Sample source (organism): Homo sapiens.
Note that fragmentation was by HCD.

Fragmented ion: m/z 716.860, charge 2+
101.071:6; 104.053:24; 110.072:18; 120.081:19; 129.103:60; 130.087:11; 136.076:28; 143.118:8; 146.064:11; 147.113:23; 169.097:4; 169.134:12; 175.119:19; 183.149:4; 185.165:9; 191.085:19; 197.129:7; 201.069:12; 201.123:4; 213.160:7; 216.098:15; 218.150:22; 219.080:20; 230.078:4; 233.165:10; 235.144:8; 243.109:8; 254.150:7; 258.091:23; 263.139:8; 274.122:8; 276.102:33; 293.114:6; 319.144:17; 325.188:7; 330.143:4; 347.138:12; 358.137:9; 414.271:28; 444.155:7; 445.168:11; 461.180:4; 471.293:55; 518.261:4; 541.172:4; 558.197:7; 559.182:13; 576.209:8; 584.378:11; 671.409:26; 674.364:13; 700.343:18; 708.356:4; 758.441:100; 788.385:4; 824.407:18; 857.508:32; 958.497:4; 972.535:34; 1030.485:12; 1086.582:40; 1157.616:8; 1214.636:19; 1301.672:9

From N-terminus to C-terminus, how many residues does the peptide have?
15 residues long.

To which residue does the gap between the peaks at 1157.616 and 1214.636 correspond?
The residue matching the gap of 57.020 is glycine (G), residue mass 57.021.

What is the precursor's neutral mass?
Applying (m/z − 1.00728) × 2 yields 1431.705 Da.

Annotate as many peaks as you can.
147.113 (y1), 218.150 (y2), 414.271 (y4), 471.293 (y5), 584.378 (y6), 671.409 (y7), 758.441 (y8), 857.508 (y9), 972.535 (y10), 1086.582 (y11), 1157.616 (y12), 1214.636 (y13), 1301.672 (y14), 219.080 (b2), 276.102 (b3), 347.138 (b4), 461.180 (b5), 576.209 (b6), 129.103 (y1-18), 130.087 (y1-17), 201.123 (y2-17), 201.069 (b2-18), 258.091 (b3-18), 444.155 (b5-17), 558.197 (b6-18), 559.182 (b6-17), 191.085 (a2), 319.144 (a4), 169.134 (PV-28 internal), 197.129 (PV internal), 216.098 (SGA internal), 230.078 (ND internal), 243.109 (GAN internal), 254.150 (GPV internal), 325.188 (GPVA internal), 330.143 (SGAN internal), 358.137 (GAND internal), 104.053 (M immonium)

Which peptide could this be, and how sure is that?
MSGANDVSSLGPVAK
Conf.: 0.99
Also possible: none found

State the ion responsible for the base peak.
m/z 758.441 = y8; the last 8 residues (SSLGPVAK), charge 1+.